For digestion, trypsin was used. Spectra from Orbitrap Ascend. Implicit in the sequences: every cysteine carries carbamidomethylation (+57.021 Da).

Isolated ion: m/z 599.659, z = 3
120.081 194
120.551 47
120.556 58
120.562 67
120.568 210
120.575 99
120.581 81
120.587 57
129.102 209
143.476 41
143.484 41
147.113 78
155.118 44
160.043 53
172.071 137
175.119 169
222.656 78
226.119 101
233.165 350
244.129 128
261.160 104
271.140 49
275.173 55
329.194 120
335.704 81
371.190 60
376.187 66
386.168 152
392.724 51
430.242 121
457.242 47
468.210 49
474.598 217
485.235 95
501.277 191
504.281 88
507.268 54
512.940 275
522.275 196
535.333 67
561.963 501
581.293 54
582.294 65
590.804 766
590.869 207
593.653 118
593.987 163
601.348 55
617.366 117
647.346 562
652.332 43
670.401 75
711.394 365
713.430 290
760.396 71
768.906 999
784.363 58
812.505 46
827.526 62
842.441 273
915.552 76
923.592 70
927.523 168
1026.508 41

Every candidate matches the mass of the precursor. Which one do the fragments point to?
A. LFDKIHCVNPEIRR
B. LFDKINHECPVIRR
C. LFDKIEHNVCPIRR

Answer: A (LFDKIHCVNPEIRR). Matched b and y ion counts: 16 for A, 11 for B and 11 for C.

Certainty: high, 99%
Annotation: immonium F = 120.081, y1 = 175.119, y3^2 = 222.656, a2 = 233.165, b4-17^2 = 244.129, b2 = 261.160, y5^2 = 335.704, b3 = 376.187, y6^2 = 392.724, y11^3 = 474.598, b4 = 504.281, b8^2 = 507.268, y12^3 = 512.940, y8^2 = 522.275, y13^3 = 561.963, y9-17^2 = 582.294, y9^2 = 590.804, precursor-18^3 = 593.653, precursor-17^3 = 593.987, b5 = 617.366, y10^2 = 647.346, y5 = 670.401, y11^2 = 711.394, y12-17^2 = 760.396, y12^2 = 768.906, y13^2 = 842.441, y8-17 = 1026.508